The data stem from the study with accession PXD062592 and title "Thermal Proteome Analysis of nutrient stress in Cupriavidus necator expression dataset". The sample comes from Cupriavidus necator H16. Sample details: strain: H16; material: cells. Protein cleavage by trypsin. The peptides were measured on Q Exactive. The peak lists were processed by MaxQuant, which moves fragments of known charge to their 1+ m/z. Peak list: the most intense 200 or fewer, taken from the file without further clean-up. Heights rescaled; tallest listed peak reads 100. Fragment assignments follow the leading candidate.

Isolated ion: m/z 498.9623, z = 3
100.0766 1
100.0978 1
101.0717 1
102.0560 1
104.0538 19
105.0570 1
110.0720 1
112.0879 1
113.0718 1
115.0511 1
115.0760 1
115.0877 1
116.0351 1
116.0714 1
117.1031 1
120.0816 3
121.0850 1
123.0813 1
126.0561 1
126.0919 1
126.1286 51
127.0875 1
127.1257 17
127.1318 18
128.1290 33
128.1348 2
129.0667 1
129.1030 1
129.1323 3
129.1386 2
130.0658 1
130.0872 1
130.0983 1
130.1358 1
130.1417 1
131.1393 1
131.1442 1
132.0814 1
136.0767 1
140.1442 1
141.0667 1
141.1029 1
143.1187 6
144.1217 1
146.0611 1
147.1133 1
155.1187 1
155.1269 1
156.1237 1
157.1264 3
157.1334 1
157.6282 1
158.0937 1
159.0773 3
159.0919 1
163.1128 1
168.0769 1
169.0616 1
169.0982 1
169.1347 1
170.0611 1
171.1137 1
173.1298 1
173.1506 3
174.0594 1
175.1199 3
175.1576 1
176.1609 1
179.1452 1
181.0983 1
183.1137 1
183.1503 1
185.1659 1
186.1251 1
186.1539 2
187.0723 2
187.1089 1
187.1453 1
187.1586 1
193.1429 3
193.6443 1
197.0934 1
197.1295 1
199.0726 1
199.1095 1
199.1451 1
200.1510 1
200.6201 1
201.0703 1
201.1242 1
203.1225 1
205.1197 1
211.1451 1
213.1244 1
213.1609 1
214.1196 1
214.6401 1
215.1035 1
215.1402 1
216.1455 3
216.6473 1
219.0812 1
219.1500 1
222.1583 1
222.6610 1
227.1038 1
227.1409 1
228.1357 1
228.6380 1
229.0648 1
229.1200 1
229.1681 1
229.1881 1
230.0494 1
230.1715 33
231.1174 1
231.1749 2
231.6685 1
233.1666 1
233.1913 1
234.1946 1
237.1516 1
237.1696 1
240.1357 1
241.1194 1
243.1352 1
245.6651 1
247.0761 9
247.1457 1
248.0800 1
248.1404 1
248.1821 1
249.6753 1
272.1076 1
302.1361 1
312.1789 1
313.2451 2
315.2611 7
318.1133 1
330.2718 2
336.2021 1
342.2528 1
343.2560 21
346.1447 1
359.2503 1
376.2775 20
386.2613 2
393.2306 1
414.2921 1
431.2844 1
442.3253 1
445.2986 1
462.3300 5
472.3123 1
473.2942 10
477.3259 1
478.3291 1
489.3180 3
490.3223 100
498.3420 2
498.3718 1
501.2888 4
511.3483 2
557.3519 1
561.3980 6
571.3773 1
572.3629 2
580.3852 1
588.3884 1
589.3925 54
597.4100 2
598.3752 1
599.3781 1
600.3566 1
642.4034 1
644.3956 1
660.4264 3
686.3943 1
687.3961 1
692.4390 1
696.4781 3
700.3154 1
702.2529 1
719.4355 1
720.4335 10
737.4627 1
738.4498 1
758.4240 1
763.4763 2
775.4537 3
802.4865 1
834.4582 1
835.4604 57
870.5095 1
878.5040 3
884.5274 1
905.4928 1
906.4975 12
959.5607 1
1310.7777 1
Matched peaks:
imm(M) 104.05
imm(M) isotope 105.06
imm(F) 120.08
imm(F) isotope 121.09
reporter ion 126.13
reporter ion 127.13
reporter ion 127.13
reporter ion 128.13
reporter ion 128.13
reporter ion 129.13
reporter ion 129.14
reporter ion 130.14
reporter ion 130.14
reporter ion 131.14
reporter ion 131.14
internal-AV-28 143.12
internal-AV-28 isotope 144.12
internal-DA-28 159.08
internal-AV 171.11
internal-VN-28 186.13
internal-DA 187.07
internal-VM-28 203.12
internal-VN 214.12
internal-MD-28 219.08
internal-FV-28 219.15
tag ion 230.17
internal-VM 231.12
tag ion isotope 231.17
y2-17^2 237.15
y2^2 245.67
internal-MD 247.08
internal-FV 247.15
internal-MD isotope 248.08
a1 315.26
internal-MDA 318.11
b1 343.26
internal-VMD 346.14
y1-17 359.25
y1 376.28
a2 462.33
b2-18 472.31
y2-17 473.29
b2 490.32
a3 561.40
b3-18 571.38
y3-17 572.36
b3 589.39
y4 660.43
a4 692.44
b4 720.43
y5-17 758.42
y5 775.45
b5 835.46
a6 878.50
b6 906.50
Best hit: [TMT6plex]-LFVMDAVNK[TMT6plex]
How sure: 99%
Modifications: a TMT 6/10/11-plex tag on the N-terminus and a TMT 6/10/11-plex tag on K9 | Elemental formula: C63[13C]8H117N13[15N]2O17S | Calculated monoisotopic mass: 1493.8682 Da | Share of listed intensity explained: 85% | Bonds covered: 8 of 8 | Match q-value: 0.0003 | Peptide ends: one end was not made by the enzyme | Residues whose order the peaks leave open: none